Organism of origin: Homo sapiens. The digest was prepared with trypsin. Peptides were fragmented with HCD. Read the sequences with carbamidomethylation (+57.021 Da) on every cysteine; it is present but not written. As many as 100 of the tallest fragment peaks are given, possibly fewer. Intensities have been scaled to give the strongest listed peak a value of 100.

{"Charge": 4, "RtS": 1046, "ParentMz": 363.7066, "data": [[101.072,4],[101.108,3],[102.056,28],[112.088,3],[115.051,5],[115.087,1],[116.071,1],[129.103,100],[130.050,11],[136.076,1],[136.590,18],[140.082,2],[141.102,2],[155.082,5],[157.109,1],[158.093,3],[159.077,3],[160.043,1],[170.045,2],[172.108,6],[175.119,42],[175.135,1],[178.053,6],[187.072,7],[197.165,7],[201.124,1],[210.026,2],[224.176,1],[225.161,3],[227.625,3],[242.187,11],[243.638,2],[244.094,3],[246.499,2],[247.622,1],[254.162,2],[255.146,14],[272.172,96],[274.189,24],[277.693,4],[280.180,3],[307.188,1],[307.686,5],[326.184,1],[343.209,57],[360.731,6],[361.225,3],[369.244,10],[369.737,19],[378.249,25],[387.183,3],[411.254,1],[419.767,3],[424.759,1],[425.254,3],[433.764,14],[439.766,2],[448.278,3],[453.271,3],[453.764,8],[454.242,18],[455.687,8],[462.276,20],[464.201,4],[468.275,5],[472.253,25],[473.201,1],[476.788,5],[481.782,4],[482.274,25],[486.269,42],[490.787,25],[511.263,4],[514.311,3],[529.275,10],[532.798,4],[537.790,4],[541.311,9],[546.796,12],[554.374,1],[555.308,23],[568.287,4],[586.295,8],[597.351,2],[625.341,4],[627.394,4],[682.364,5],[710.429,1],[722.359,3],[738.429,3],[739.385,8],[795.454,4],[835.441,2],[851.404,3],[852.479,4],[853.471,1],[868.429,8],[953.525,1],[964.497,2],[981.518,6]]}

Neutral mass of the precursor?
1450.797 Da, calculated as (m/z − 1.00728) × 4.

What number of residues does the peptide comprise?
It has 14 residues.

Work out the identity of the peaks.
{"immonium Q": 101.072, "a1": 101.108, "immonium E": 102.056, "immonium R-17": 112.088, "internal-GG": 115.051, "y2^2": 136.590, "b3-18^2": 141.102, "y1-18": 157.109, "y1-17": 158.093, "internal-GE-28": 159.077, "y3^2": 172.108, "y1": 175.119, "internal-GE": 187.072, "b2-18": 224.176, "b2-17": 225.161, "y4-18^2": 227.625, "b2": 242.187, "internal-GGE": 244.094, "y2-18": 254.162, "y2-17": 255.146, "y2": 272.172, "b5^2": 277.693, "y3-17": 326.184, "y3": 343.209, "b7-18^2": 360.731, "b7-17^2": 361.225, "b7^2": 369.737, "b8-18^2": 424.759, "b8-17^2": 425.254, "b8^2": 433.764, "b9-18^2": 453.271, "b9-17^2": 453.764, "y4-18": 454.242, "b9^2": 462.276, "y4": 472.253, "b10-18^2": 481.782, "b10-17^2": 482.274, "b10^2": 490.787, "y5-18": 511.263, "y5": 529.275, "b11-17^2": 546.796, "b5": 554.374, "b11^2": 555.308, "y6-18": 568.287, "y6": 586.295}

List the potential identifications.
KLGVRPSQGGEAPR (prob. 0.99)

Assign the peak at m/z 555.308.
mz=555.308; ion=b11^2; description=the first 11 residues (KLGVRPSQGGE), charge 2+

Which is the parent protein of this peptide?
Fibronectin (FN1, P02751), residues 1116 to 1129.